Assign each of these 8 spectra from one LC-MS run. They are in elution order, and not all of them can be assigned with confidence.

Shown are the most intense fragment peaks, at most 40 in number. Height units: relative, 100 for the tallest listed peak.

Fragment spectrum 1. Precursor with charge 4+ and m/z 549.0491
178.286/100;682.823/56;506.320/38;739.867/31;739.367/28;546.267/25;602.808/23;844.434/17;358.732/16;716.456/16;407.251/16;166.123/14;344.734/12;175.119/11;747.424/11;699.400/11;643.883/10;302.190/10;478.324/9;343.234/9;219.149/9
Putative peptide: RLHVPLIC(+57.02)ITGRPESSMAR
ID confidence: 0.90
PTMs: carbamidomethylation on C8; Error: +0.1 ppm; Matched intensity: 63%; Backbone bonds with an ion: 8 of 18; Species: Escherichia coli; Order not shown by the fragments: R1-H3, T10-A18
Peak assignments:
y1 175.119
y10++ 546.267
y11++ 602.808
y12++ 682.823
y13++ 739.367
y15++ 844.434
b3 407.251
b4 506.320
b5++ 302.190
b6 716.456
b6++ 358.732
a4 478.324
y13++ isotope 739.867

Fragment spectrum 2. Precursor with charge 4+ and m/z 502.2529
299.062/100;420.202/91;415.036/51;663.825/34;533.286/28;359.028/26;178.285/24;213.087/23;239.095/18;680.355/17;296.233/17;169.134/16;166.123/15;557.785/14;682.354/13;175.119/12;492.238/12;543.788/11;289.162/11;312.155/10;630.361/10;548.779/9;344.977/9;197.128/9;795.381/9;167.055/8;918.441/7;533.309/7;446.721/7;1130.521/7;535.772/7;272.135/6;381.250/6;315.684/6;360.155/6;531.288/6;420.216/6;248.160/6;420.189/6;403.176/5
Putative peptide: PVDVNTHHTLPDFIMNR
ID confidence: 0.90
PTMs: none; Error: -0.7 ppm; Matched intensity: 47%; Backbone bonds with an ion: 9 of 16; Order not shown by the fragments: P1-V2, V4-L10
Peak assignments:
y1 175.119
y2 289.162
y3 420.202
y4 533.286
y5 680.355
y6 795.381
y7++ 446.721
b2 197.128
b3 312.155
b10++ 557.785
b12++ 663.825
y2-NH3 272.135
y3-NH3 403.176
b9-H2O++ 492.238
b10-H2O++ 548.779
a2 169.134
PD internal 213.087
PDF internal 360.155

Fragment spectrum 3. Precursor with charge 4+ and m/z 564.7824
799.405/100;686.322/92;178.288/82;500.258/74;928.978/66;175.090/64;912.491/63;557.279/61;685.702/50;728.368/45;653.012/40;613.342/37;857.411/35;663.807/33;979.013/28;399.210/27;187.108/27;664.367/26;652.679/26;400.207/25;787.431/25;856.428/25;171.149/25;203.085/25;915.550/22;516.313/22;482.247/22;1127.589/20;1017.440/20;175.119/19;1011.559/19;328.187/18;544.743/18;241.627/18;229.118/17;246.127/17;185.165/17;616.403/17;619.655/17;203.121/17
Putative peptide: RNQTLDEC(+57.02)LDVIIESAHSR
ID confidence: 0.99
PTMs: carbamidomethylation on C8; Error: +1.8 ppm; Matched intensity: 52%; Backbone bonds with an ion: 12 of 18; Species: Escherichia coli; Order not shown by the fragments: R1-Q3, L9-D10, S15-S18
Peak assignments:
y1 175.119
y5 557.279
y6 686.322
y7 799.405
y7++ 400.207
y8 912.491
y9 1011.559
b3 399.210
b4 500.258
b5 613.342
b6 728.368
b7 857.411
b8 1017.440
b4-H2O 482.247
b4-H2O++ 241.627
b11-H2O++ 663.807
LD internal 229.118
LDV internal 328.187

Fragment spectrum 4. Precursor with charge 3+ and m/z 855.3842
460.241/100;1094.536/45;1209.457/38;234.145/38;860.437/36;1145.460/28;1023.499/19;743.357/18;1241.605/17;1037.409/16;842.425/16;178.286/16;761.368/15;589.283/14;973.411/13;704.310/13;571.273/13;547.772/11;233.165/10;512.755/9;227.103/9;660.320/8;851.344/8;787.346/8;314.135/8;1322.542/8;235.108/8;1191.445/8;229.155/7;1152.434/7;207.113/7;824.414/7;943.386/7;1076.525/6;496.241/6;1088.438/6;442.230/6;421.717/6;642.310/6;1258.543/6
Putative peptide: unassigned

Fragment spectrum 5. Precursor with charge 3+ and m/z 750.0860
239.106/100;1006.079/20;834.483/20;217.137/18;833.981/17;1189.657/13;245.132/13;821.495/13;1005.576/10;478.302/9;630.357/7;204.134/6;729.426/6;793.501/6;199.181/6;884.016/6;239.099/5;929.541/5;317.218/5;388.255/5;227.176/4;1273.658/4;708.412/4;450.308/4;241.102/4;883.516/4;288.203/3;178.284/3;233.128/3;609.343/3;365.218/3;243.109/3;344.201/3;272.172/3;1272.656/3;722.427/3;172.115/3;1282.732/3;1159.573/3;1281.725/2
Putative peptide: no reliable match

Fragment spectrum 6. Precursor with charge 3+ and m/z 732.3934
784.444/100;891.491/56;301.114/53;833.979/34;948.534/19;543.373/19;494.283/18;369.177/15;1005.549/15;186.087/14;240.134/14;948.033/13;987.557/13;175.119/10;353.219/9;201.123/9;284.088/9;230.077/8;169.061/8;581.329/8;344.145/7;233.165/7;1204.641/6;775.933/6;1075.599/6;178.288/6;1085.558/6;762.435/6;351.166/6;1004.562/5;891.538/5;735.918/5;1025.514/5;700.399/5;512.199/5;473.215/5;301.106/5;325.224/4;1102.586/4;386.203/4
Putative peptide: ANDIDVPAALIDSEIDVLRR
ID confidence: 0.99
PTMs: none; Error: -0.5 ppm; Matched intensity: 83%; Backbone bonds with an ion: 11 of 19; Species: Escherichia coli; Order not shown by the fragments: A1-N2, A9-I11, S13-D16, V17-R19
Peak assignments:
y1 175.119
y4 543.373
y8 987.557
y8++ 494.283
y9 1102.586
y12++ 700.399
y13++ 735.918
y14++ 784.444
y15++ 833.979
y16++ 891.491
y17++ 948.033
y18++ 1005.549
b2 186.087
b3 301.114
y9-NH3 1085.558
y14-NH3++ 775.933
b2-NH3 169.061
b3-NH3 284.088
b5-NH3 512.199
ND internal 230.077
PAA internal 240.134
DID internal 344.145
PAAL internal 353.219
PAALID internal 581.329
y17++ isotope 948.534

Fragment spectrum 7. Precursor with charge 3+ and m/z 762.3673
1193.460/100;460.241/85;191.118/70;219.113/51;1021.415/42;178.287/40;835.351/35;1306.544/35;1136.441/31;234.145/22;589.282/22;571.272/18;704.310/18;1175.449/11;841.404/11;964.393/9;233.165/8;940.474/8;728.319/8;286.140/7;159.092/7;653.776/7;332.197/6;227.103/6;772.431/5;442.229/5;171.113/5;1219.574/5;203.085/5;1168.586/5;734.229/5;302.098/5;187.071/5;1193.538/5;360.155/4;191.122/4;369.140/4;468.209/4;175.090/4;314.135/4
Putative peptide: MAINWVESWEVVLADEEHK
ID confidence: 0.90
PTMs: none; Error: -1.5 ppm; Matched intensity: 6%; Backbone bonds with an ion: 5 of 18; Species: Escherichia coli; Order not shown by the fragments: M1-A2, I3-W9, E10-V11, A14-K19
Peak assignments:
y6 728.319
y7 841.404
y8 940.474
y10 1168.586
b2 203.085
a2 175.090
Imm-W 159.092

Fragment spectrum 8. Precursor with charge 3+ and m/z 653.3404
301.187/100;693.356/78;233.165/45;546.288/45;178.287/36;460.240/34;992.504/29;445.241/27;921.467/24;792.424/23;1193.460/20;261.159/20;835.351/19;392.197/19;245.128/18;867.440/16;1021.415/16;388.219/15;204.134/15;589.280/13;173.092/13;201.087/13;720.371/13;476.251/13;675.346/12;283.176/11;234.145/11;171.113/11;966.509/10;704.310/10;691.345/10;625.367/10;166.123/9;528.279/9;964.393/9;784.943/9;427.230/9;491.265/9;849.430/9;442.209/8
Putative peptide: FLSQPFFVAEVFTGSPGK
ID confidence: 0.99
PTMs: none; Error: +0.4 ppm; Matched intensity: 75%; Backbone bonds with an ion: 13 of 17; Species: Escherichia coli; Order not shown by the fragments: F1-L2, S3-Q4, P5-F6, G17-K18
Peak assignments:
y2 204.134
y3 301.187
y4 388.219
y5 445.241
y6 546.288
y7 693.356
y8 792.424
y9 921.467
y10 992.504
y16++ 849.430
b2 261.159
b4 476.251
b6 720.371
b7 867.440
b8 966.509
y3-H2O 283.176
y5-H2O 427.230
y6-H2O 528.279
y7-H2O 675.346
a2 233.165
VA internal 171.113
AE-CO internal 173.092
AE internal 201.087
PF internal 245.128
PFF internal 392.197
PFFV internal 491.265
PFFVAE internal 691.345

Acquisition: The sample was sourced from Escherichia coli. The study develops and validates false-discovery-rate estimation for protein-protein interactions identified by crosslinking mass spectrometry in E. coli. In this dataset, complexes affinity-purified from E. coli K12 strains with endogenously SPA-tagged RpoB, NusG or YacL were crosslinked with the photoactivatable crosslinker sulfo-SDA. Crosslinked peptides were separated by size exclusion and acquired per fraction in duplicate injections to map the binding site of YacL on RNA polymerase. Anti-FLAG pulldown with TEV elution; sulfo-SDA crosslinking (50-1000 µM) with UV stimulation at 365 nm; LysC/trypsin digestion; Superdex peptide SEC fractionation; nanoLC on 50 cm EASY-Spray C18; Orbitrap Fusion Lumos DDA with HCD; xiSEARCH. Protease: trypsin. The measurements were made on Orbitrap Fusion Lumos.